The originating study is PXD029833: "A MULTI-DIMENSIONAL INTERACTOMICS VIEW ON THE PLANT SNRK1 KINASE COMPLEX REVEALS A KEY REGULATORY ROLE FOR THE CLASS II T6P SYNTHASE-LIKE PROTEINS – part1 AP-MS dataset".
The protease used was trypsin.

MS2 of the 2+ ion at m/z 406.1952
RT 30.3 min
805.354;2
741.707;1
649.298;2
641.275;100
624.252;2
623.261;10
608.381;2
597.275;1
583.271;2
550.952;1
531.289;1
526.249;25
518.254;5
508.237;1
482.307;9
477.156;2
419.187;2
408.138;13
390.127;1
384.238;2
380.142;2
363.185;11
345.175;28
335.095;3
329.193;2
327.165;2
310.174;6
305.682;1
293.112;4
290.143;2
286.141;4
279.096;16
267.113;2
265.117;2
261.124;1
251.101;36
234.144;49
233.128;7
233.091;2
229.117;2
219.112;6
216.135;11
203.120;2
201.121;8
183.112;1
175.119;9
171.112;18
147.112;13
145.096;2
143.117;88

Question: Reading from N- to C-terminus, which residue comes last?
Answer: K, lysine.

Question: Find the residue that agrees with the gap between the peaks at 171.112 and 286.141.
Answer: Between the peaks lies a gap of 115.029, matching aspartate (D), for which the residue mass is 115.027.

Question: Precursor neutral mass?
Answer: Computed: 810.376 Da. Method: (m/z − 1.00728) × 2.

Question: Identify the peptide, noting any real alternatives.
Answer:
1. GLDYESK	98%

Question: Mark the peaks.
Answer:
143.117  a2
147.112  y1
171.112  b2
201.121  internal LD-28
216.135  y2-18
229.117  internal LD
234.144  y2
251.101  internal DY-28
265.117  internal YE-28
279.096  internal DY
286.141  b3
293.112  internal YE
345.175  y3-18
363.185  y3
380.142  internal YES
390.127  internal DYE-18
408.138  internal DYE
508.237  y4-18
526.249  y4
623.261  y5-18
624.252  y5-17
641.275  y5

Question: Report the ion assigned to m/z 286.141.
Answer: The identity of the m/z 286.141 peak is b3: the first 3 residues (GLD), charge 1+.